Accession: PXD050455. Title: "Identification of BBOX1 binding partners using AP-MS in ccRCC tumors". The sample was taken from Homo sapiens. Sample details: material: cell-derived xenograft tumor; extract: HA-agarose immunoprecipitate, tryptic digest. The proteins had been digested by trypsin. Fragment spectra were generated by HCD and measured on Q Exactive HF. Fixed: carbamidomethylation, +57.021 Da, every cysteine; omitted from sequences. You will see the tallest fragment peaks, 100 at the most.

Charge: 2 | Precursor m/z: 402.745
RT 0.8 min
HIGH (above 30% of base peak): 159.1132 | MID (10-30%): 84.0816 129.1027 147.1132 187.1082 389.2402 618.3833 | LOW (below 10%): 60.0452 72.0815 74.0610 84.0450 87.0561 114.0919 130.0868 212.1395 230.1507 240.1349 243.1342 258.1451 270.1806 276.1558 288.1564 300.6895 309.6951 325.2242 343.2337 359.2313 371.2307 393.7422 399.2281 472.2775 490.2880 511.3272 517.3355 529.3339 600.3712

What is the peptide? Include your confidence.
SVTKLEK
P(correct): 99%
Competing matches: nothing close

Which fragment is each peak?
159.1132 a2+ | 618.3833 y5+ | 187.1082 b2+ | 129.1027 y1-H2O+ | 147.1132 y1+ | 389.2402 y3+ | 84.0816 imm(K-NH3) | 72.0815 imm(V) | 230.1507 internal TK | 130.0868 y1-NH3+ | 276.1558 y2+ | 60.0452 a1+ | 309.6951 y5++ | 472.2775 internal TKLE | 343.2337 internal TKL | 359.2313 y6++ | 517.3355 y4+ | 258.1451 y2-H2O+ | 393.7422 parent-H2O++ | 600.3712 y5-H2O+ | 325.2242 internal TKL-H2O | 399.2281 b4-NH3+ | 371.2307 y3-H2O+ | 74.0610 imm(T) | 212.1395 internal TK-H2O | 300.6895 y5-H2O++ | 243.1342 internal LE | 529.3339 b5+ | 84.0450 imm(E-H2O) | 288.1564 b3+ | 511.3272 b5-H2O+

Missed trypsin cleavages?
The missed-cleavage count is 1, with no cut after K4.

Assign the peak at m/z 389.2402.
The peak at m/z 389.2402 belongs to y3+, i.e. the last 3 residues (LEK), charge 1+.

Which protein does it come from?
Tropomyosin alpha-1 chain (TPM1, P09493), residues 245 to 251.